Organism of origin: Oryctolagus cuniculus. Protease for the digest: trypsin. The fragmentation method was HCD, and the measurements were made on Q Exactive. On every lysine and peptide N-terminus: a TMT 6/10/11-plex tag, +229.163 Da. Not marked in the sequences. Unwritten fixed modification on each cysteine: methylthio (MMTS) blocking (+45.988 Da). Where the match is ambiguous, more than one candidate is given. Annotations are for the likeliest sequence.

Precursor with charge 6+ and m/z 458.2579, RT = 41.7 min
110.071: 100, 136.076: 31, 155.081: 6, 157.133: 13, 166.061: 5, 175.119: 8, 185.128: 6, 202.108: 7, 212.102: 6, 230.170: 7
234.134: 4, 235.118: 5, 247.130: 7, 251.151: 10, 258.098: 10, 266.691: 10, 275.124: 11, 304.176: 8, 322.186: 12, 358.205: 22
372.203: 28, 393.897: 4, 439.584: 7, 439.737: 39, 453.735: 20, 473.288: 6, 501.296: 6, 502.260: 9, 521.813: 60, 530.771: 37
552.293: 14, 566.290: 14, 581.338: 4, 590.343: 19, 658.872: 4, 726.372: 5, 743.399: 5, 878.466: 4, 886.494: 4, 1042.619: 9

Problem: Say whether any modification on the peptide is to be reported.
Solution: No.

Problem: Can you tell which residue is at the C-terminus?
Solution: Arginine, symbol R.

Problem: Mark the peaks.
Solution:
110.071,imm H
136.076,imm Y
155.081,int. PG
157.133,int. AI-CO
175.119,y1+
185.128,int. AI
212.102,int. PN
230.170,cleaved tag
235.118,int. HP
247.130,int. HH-CO
251.151,b2++
266.691,y2++
275.124,int. HH
322.186,int. AIH
372.203,b4++
393.897,y8+++
439.584,y9+++
453.735,b5++
473.288,y6++
501.296,b2+
502.260,b6++
521.813,y7++
530.771,b7++
566.290,b8++
581.338,y14+++
590.343,y8++
658.872,y9++
726.372,b4-NH3+
743.399,b4+
1042.619,y7+

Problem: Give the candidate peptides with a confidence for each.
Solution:
- RDQNYPGAIAIHHPNVAEKR 99%

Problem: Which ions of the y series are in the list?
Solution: y1, y2, y6, y7, y8, y9 and y14.